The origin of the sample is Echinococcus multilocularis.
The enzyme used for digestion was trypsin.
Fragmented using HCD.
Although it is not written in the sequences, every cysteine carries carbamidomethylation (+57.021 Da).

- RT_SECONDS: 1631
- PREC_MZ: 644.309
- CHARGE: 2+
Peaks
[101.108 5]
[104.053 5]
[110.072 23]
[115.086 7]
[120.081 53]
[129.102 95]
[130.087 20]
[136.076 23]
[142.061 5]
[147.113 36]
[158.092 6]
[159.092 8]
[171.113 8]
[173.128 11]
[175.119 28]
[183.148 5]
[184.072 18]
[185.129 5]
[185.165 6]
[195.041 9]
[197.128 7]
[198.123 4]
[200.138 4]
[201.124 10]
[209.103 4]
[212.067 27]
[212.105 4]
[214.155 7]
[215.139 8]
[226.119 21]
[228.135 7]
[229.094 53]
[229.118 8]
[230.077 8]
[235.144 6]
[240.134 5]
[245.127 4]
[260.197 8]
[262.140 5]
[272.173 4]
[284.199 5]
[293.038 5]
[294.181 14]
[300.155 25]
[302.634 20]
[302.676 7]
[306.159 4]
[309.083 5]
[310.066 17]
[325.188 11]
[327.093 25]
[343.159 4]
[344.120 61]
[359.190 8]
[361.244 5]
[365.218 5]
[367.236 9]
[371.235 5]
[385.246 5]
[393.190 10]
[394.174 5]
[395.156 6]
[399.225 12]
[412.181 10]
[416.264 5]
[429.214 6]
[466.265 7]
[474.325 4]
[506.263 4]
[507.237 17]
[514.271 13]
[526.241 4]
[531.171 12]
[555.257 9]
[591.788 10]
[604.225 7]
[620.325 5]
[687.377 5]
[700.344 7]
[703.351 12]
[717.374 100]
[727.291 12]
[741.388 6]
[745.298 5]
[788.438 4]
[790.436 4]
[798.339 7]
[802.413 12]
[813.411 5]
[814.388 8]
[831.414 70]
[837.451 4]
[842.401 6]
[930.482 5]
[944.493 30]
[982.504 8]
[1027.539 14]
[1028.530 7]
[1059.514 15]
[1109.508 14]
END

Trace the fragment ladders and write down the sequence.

For the precursor at m/z 644.309 in charge state 2+, the neutral mass is 1286.603 Da.

In the y series, reading runs from the C-terminus and begins at water plus a proton (19.018):
y1 175.119: +156.101 = R
y2 306.159: +131.040 = M
y3 393.190: +87.031 = S
y4 507.237: +114.047 = N
y5 620.325: +113.088 = L/I
y6 717.374: +97.049 = P
y7 831.414: +114.040 = N
y8 944.493: +113.079 = L/I
y9 1059.514: +115.021 = D
MH+ - last y ion: 228.10 = maybe D + L/I, or E + V, or M + P, or N + N; order not shown

b ions: N-terminus first, starting mass one proton (1.007):
b2 229.094: +228.087 = maybe M + P, or N + N; order not shown
b3 344.120: +115.026 = D

Sequence with mass gaps: <228.087>DLNPLNSMR. L stands for leucine or isoleucine, which have the same mass.

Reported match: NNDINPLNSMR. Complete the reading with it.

NN accounts for the 228.087 gap (calc. 228.086).
Whole peptide: calculated 1286.604 Da, measured 1286.603.

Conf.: high
Identified fragments: 104.05 (imm. M) | 158.09 (y1-NH3) | 175.12 (y1) | 212.07 (b2-NH3) | 229.09 (b2) | 306.16 (y2) | 325.19 (int INP) | 327.09 (b3-NH3) | 343.16 (int NDI) | 344.12 (b3) | 359.19 (y6 2+) | 393.19 (y3) | 507.24 (y4) | 620.33 (y5) | 700.34 (y6-NH3) | 717.37 (y6) | 813.41 (y7-H2O) | 814.39 (y7-NH3) | 831.41 (y7) | 944.49 (y8) | 1059.51 (y9)